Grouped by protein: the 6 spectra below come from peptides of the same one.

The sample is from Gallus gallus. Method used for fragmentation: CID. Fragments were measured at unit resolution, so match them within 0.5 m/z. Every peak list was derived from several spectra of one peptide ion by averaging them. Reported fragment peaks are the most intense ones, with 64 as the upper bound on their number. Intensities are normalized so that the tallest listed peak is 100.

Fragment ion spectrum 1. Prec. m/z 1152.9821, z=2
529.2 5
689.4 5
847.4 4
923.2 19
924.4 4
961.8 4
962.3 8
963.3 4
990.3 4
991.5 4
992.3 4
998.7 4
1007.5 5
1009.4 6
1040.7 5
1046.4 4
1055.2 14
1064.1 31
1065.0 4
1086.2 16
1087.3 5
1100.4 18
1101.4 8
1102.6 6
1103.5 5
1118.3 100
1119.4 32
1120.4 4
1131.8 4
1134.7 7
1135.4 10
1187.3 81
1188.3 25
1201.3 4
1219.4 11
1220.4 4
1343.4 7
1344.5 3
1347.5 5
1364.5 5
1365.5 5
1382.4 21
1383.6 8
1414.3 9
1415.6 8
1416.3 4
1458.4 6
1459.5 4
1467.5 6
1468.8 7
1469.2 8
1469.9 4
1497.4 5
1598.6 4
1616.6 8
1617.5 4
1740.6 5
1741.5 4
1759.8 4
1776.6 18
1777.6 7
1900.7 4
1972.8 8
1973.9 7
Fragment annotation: 923.2 y7 | 1086.2 y8 | 1187.3 y9 | 1343.4 y11 | 1458.4 y12 | 1616.6 y14 | 1776.6 y15 | 1972.8 y17 | 529.2 b5 | 962.3 b9 | 1118.3 b11 | 1219.4 b12 | 1382.4 b13 | 1497.4 b14 | 1740.6 b16 | 1900.7 b17 | 1598.6 y14-H2O | 1100.4 b11-H2O | 1201.3 b12-H2O | 1364.5 b13-H2O | 963.3 b9 isotope | 1087.3 y8 isotope | 1119.4 b11 isotope | 1188.3 y9 isotope | 1220.4 b12 isotope | 1344.5 y11 isotope | 1383.6 b13 isotope | 1459.5 y12 isotope | 1617.5 y14 isotope | 1741.5 b16 isotope | 1777.6 y15 isotope | 1973.9 y17 isotope
Call: AFNPVC[+57.0215]GTDGVTYDNEC[+57.0215]LLC[+57.0215] (confidence 99%)

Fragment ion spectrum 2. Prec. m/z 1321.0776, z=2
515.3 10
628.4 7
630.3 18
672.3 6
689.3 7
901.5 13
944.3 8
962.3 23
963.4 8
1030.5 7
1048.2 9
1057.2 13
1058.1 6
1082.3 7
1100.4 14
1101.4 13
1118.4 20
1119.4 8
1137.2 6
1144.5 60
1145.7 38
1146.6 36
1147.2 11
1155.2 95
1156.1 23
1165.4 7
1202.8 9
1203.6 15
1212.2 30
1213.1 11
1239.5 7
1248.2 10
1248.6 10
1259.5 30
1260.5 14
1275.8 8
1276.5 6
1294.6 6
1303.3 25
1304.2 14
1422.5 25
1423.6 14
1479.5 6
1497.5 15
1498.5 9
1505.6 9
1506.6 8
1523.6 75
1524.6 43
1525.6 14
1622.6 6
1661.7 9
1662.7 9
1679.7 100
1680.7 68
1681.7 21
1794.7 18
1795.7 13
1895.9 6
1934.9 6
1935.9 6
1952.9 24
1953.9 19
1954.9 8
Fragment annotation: 515.3 y4 | 628.4 y5 | 901.5 y7 | 1030.5 y8 | 1144.5 y9 | 1259.5 y10 | 1422.5 y11 | 1523.6 y12 | 1622.6 y13 | 1679.7 y14 | 1794.7 y15 | 1895.9 y16 | 1952.9 y17 | 1057.2 y18++ | 1155.2 y20++ | 1212.2 y21++ | 689.3 b6 | 962.3 b9 | 1118.4 b11 | 1497.5 b14 | 1248.2 b22++ | 1505.6 y12-H2O | 1661.7 y14-H2O | 1934.9 y17-H2O | 1276.5 y22-H2O++ | 672.3 b6-NH3 | 944.3 b9-H2O | 1100.4 b11-H2O | 1479.5 b14-H2O | 963.4 b9 isotope | 1119.4 b11 isotope | 1145.7 y9 isotope | 1260.5 y10 isotope | 1423.6 y11 isotope | 1498.5 b14 isotope | 1524.6 y12 isotope | 1680.7 y14 isotope | 1795.7 y15 isotope | 1935.9 y17-H2O isotope | 1953.9 y17 isotope
Call: AFNPVC[+57.0215]GTDGVTYDNEC[+57.0215]LLC[+57.0215]AHK (confidence 99%)

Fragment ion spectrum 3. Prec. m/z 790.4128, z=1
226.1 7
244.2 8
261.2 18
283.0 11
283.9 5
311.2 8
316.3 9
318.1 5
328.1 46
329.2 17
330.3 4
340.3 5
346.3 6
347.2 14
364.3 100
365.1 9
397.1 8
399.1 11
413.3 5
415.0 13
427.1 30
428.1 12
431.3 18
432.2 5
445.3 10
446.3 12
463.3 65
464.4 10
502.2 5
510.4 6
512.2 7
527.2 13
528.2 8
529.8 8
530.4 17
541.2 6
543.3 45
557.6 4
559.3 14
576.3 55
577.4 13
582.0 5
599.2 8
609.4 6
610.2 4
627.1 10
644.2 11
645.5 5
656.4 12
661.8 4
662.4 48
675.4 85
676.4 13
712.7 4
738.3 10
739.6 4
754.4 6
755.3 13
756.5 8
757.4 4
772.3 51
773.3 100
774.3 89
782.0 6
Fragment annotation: 261.2 y2 | 364.3 y3 | 463.3 y4 | 576.3 y5 | 675.4 y6 | 328.1 b3 | 427.1 b4 | 530.4 b5 | 644.2 b6 | 347.2 y3-NH3 | 772.3 parent-H2O | 365.1 y3 isotope | 428.1 b4 isotope | 464.4 y4 isotope | 577.4 y5 isotope | 676.4 y6 isotope
Call: DVLVCNK (confidence 99%)

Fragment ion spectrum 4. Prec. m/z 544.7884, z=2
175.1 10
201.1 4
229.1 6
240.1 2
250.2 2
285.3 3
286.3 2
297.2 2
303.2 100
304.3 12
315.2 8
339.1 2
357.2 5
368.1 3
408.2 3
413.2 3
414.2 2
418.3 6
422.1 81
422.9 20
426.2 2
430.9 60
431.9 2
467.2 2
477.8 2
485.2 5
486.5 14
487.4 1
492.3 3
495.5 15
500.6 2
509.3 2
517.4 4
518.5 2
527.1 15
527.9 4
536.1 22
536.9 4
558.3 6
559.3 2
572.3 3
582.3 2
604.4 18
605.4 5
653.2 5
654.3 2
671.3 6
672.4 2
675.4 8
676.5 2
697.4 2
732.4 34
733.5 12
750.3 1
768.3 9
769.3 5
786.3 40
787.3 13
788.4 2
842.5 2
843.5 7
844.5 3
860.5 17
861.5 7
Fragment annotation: 175.1 y1 | 303.2 y2 | 418.3 y3 | 517.4 y4 | 604.4 y5 | 675.4 y6 | 732.4 y7 | 860.5 y8 | 430.9 y8++ | 495.5 y9++ | 229.1 b2 | 357.2 b3 | 414.2 b4 | 485.2 b5 | 572.3 b6 | 671.3 b7 | 786.3 b8 | 843.5 y8-NH3 | 768.3 b8-H2O | 201.1 a2 | 536.1 parent-H2O++ | 518.5 y4 isotope | 605.4 y5 isotope | 672.4 b7 isotope | 676.5 y6 isotope | 733.5 y7 isotope | 787.3 b8 isotope | 844.5 y8-NH3 isotope | 861.5 y8 isotope
Call: VEQGASVDKR (confidence 99%)

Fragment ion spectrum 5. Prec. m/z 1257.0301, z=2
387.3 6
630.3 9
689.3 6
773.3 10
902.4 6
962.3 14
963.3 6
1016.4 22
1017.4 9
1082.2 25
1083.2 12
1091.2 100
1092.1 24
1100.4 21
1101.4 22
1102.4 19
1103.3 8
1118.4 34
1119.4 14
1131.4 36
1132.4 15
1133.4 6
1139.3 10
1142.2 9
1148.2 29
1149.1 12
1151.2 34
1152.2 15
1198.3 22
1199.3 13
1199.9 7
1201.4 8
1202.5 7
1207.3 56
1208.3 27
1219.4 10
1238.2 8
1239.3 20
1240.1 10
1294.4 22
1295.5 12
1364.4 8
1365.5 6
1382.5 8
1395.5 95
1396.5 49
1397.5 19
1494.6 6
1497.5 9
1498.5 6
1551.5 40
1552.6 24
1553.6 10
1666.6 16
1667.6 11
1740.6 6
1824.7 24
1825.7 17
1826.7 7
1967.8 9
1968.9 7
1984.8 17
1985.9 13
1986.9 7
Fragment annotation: 773.3 y6 | 902.4 y7 | 1016.4 y8 | 1131.4 y9 | 1294.4 y10 | 1395.5 y11 | 1494.6 y12 | 1551.5 y13 | 1666.6 y14 | 1824.7 y16 | 1984.8 y17 | 1091.2 y19++ | 1148.2 y20++ | 689.3 b6 | 962.3 b9 | 1118.4 b11 | 1219.4 b12 | 1382.5 b13 | 1497.5 b14 | 1740.6 b16 | 1100.4 b11-H2O | 1101.4 b11-NH3 | 1201.4 b12-H2O | 963.3 b9 isotope | 1017.4 y8 isotope | 1102.4 b11-NH3 isotope | 1119.4 b11 isotope | 1132.4 y9 isotope | 1295.5 y10 isotope | 1396.5 y11 isotope | 1498.5 b14 isotope | 1552.6 y13 isotope | 1667.6 y14 isotope | 1825.7 y16 isotope | 1985.9 y17 isotope
Call: AFNPVC[+57.0215]GTDGVTYDNEC[+57.0215]LLC[+57.0215]AH (confidence 99%)

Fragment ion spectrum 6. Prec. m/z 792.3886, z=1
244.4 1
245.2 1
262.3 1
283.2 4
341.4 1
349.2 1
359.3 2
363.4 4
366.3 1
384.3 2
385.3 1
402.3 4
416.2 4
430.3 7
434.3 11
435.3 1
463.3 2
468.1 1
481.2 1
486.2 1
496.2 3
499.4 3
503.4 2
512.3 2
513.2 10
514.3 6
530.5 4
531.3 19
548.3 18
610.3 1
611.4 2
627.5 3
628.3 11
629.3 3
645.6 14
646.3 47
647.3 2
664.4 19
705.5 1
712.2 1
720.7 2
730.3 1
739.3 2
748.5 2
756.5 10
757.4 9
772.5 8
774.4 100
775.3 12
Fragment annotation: 434.3 y4 | 548.3 y5 | 430.3 b4 | 531.3 b5 | 646.3 b6 | 513.2 b5-H2O | 628.3 b6-H2O | 774.4 parent-H2O | 435.3 y4 isotope | 629.3 b6-H2O isotope | 647.3 b6 isotope
Call: FPNATDK (confidence 99%)

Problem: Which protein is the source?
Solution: Ovomucoid (P01005).

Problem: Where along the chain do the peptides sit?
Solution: FPNATDK (32-38), DVLVCNK (42-48), AFNPVCGTDGVTYDNECLLC (114-133), AFNPVCGTDGVTYDNECLLCAH (114-135), AFNPVCGTDGVTYDNECLLCAHK (114-136), VEQGASVDKR (137-146).

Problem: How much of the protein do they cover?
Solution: A total of 47 of 210 residues (22%).